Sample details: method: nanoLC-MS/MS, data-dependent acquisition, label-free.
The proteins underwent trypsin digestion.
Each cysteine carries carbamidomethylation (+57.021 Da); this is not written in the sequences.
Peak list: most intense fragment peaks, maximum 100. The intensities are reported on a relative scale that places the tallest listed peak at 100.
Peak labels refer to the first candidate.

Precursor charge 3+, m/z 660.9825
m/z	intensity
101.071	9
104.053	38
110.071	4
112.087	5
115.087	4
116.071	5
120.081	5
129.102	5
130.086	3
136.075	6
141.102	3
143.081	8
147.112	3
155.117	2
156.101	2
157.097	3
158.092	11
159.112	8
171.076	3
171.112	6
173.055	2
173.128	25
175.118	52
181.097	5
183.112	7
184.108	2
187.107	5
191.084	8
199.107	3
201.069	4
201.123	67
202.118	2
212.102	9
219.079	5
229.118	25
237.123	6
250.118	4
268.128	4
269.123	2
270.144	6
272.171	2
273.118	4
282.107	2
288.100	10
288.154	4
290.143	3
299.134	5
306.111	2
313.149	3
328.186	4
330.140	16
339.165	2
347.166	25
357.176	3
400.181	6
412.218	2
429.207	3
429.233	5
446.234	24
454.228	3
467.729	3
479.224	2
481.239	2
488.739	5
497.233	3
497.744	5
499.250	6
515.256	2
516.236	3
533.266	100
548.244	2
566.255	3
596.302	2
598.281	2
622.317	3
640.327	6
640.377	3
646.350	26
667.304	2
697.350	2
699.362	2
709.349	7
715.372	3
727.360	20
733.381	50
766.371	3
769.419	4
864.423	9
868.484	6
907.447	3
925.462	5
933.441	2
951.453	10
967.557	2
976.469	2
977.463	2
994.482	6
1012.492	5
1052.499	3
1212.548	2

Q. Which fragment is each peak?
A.
mz,ion
175.118,y1
290.143,y2
347.166,y3
446.234,y4
533.266,y5
646.350,y6
733.381,y7
864.423,y8
951.453,y9
1052.499,y10
173.055,b2
158.092,y1-NH3
273.118,y2-NH3
330.140,y3-NH3
429.207,y4-NH3
515.256,y5-H2O
516.236,y5-NH3
715.372,y7-H2O
933.441,y9-H2O
268.128,b3-H2O
129.102,int. VG-CO
157.097,int. VG
159.112,int. SV-CO
171.112,int. PT-CO
173.128,int. SI-CO
181.097,int. PT-H2O
183.112,int. SI-H2O
187.107,int. SV
191.084,int. SM-CO
199.107,int. PT
201.069,int. SM-H2O
201.123,int. SI
219.079,int. SM
229.118,int. DI
270.144,int. SIS-H2O
288.100,int. SMS-H2O
288.154,int. SIS
306.111,int. SMS
313.149,int. QSP
328.186,int. DIV
101.071,Imm-Q
104.053,Imm-M
112.087,Imm-R-NH3

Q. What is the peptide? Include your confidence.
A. GDIVMTQSPTSMSISVGDR - near certain

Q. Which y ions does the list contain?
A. y1, y2, y3, y4, y5, y6, y7, y8, y9 and y10.

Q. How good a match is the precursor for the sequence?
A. Computed m/z 660.9837, giving -1.8 ppm error.